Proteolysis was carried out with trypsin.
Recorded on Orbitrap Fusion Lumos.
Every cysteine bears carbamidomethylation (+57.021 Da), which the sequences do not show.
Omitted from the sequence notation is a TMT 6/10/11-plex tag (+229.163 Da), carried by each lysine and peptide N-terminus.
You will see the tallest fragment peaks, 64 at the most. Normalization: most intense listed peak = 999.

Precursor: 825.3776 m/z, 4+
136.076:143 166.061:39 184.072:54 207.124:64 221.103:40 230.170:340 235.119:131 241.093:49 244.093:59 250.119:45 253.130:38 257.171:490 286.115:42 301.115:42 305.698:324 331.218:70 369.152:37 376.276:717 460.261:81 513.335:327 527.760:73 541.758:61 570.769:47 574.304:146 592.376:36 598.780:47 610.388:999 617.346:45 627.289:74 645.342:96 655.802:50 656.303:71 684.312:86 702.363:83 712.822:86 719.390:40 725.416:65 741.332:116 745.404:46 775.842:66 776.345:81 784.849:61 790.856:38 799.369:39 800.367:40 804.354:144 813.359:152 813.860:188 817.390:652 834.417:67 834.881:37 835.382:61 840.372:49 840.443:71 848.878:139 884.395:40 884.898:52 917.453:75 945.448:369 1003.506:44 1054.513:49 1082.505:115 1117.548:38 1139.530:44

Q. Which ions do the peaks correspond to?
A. 136.08 = imm. Y | 207.12 = int PH-CO | 230.17 = intact tag | 235.12 = int PH | 244.09 = int EN | 257.17 = y2++ | 301.12 = int GDQ | 305.70 = y3++ | 331.22 = b1+ | 376.28 = y1+ | 460.26 = b2+ | 513.34 = y2+ | 541.76 = b8++ | 574.30 = b3+ | 592.38 = y3-H2O+ | 598.78 = b10++ | 610.39 = y3+ | 617.35 = a4+ | 627.29 = b11++ | 645.34 = b4+ | 655.80 = b12++ | 656.30 = b12++ isotope | 684.31 = b13++ | 702.36 = b5+ | 712.82 = b14++ | 725.42 = y4+ | 741.33 = b15++ | 775.84 = b16-H2O++ | 776.35 = b16-H2O++ isotope | 784.85 = b16++ | 800.37 = b6-NH3+ | 804.35 = b17-H2O++ | 813.36 = b17++ | 813.86 = b17++ isotope | 817.39 = b6+ | 840.37 = b18-NH3++ | 840.44 = y5+ | 848.88 = b18++ | 884.40 = b19++ | 884.90 = b19++ isotope | 917.45 = a7+ | 945.45 = b7+ | 1003.51 = y6+ | 1054.51 = a8+ | 1082.51 = b8+ | 1117.55 = y7+ | 1139.53 = b9+

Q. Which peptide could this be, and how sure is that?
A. TENAGDQHGGGGGGGSGAAGGGGGENYDDPHK [high]

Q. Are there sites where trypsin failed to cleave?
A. The peptide contains none.

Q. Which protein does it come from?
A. Heterogeneous nuclear ribonucleoprotein L (Hnrnpl, Q8R081), residues 63 to 94.

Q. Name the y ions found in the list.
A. y1, y2, y3, y4, y5, y6 and y7.